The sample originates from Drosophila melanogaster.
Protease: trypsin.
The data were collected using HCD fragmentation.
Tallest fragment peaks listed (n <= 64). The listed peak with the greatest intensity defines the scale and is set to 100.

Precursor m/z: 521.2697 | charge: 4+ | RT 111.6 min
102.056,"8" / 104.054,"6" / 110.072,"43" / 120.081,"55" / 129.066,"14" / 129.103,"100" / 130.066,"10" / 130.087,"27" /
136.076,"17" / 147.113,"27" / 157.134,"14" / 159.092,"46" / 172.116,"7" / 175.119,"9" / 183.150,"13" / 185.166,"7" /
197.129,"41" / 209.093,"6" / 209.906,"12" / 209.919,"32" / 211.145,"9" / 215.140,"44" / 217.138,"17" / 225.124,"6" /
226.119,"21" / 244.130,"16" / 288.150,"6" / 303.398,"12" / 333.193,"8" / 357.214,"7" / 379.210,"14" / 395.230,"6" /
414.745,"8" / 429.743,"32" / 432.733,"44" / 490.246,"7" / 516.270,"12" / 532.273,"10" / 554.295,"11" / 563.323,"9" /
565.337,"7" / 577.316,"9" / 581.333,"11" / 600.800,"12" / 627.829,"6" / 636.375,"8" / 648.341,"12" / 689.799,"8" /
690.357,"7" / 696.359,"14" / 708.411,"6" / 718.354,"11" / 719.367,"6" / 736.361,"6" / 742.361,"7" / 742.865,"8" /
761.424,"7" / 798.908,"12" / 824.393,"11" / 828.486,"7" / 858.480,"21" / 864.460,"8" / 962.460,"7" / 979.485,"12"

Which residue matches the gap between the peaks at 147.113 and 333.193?
Gap 186.080: tryptophan (W), residue mass 186.079.

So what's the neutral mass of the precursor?
2081.050 Da, obtained as 4 × (m/z − 1.00728).

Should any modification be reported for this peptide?
The answer is no.

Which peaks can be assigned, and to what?
| m/z | ion |
|---|---|
| 102.056 | a1 |
| 104.054 | imm M |
| 120.081 | imm F |
| 129.103 | y1-H2O |
| 130.087 | y1-NH3 |
| 147.113 | y1 |
| 159.092 | imm W |
| 215.140 | a2 |
| 225.124 | b2-H2O |
| 333.193 | y2 |
| 357.214 | internal IDK |
| 432.733 | y6²⁺ |
| 490.246 | y7²⁺ |
| 532.273 | internal MRPF |
| 554.295 | y8²⁺ |
| 577.316 | y4 |
| 581.333 | b5-H2O |
| 600.800 | b10-H2O²⁺ |
| 627.829 | y9²⁺ |
| 696.359 | b6-H2O |
| 742.361 | y11²⁺ |
| 742.865 | y11²⁺ M+1 |
| 798.908 | y12²⁺ |
| 864.460 | y6 |
| 962.460 | y7-NH3 |
| 979.485 | y7 |

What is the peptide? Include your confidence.
- EIDKLDNFKDMRPFWK (near certain)

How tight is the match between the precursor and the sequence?
From the calculated m/z, 521.2674, an error of +4.4 ppm follows.

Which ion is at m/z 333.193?
What appears at m/z 333.193 is y2, namely the last 2 residues (WK), charge 1+.